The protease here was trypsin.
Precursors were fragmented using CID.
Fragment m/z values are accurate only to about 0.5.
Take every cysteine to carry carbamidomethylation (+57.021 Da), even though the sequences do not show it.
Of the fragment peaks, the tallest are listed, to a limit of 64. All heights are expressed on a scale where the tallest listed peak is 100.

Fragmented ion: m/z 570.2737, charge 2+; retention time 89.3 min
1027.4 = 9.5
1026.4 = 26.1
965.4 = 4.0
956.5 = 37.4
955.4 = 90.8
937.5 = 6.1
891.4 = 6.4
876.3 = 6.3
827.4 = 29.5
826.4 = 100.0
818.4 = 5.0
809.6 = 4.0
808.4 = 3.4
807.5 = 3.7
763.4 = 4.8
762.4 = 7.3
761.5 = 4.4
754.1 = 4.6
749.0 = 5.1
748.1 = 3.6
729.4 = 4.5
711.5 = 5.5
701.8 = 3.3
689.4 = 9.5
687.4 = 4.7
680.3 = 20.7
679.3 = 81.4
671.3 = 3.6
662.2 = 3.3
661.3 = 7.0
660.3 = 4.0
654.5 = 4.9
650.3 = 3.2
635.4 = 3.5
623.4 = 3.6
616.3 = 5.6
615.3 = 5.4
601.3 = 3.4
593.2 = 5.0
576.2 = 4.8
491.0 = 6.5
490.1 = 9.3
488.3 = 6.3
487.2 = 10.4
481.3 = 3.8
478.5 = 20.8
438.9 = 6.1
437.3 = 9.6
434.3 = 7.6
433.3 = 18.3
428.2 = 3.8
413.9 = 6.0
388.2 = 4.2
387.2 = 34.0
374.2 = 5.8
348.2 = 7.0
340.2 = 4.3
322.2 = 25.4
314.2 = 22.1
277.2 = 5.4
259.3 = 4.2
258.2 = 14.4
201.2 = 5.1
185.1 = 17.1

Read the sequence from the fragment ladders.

Neutral precursor mass: 1138.533 Da, from m/z 570.2737 at charge 2+.

y series, reading in from the C-terminus, initial value water plus a proton (19.018):
y2 322.2: +303.2 = possibly F + R, or M(+15.99) + R
y 679.3: +357.1 = a gap that this step does not resolve
y 826.4: +147.1 = F
y 955.4: +129.0 = E
y 1026.4: +71.0 = A
Delta mass, final y ion to intact peptide (MH+): 113.1 = L/I

b ladder (N-terminus first), start = proton (1.007):
b2 185.1: +184.1 = possibly A + L/I, or P + S
b3 314.2: +129.1 = E
b5 576.2: +262.0 = possibly D + F, or D + M(+15.99), or M + M, or V + Y
b6 689.4: +113.2 = L/I
b7 818.4: +129.0 = E
b8 965.4: +147.0 = perhaps F, or M(+15.99)
Going from the last b ion to the whole peptide (MH+ minus water): 156.1 = R

From b 576.2, y 679.3 and the neutral mass: 115.0 = D

Result: LAEFDLE[147.0]R, incomplete where a mass is shown. Mass does not tell L from I, so L stands for either.

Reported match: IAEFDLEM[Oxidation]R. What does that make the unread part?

147.0 Da is M[Oxidation], whose residues add up to 147.035.
Total: 1138.533 Da calculated, 1138.533 Da from the precursor.

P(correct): 0.99
Annotation: 185.1 b2, 314.2 b3, 322.2 y2, 478.5 y7(2+), 576.2 b5, 671.3 b6-H2O, 679.3 y5, 680.3 y5+i, 689.4 b6, 818.4 b7, 826.4 y6, 827.4 y6+i, 955.4 y7, 956.5 y7+i, 965.4 b8, 1026.4 y8, 1027.4 y8+i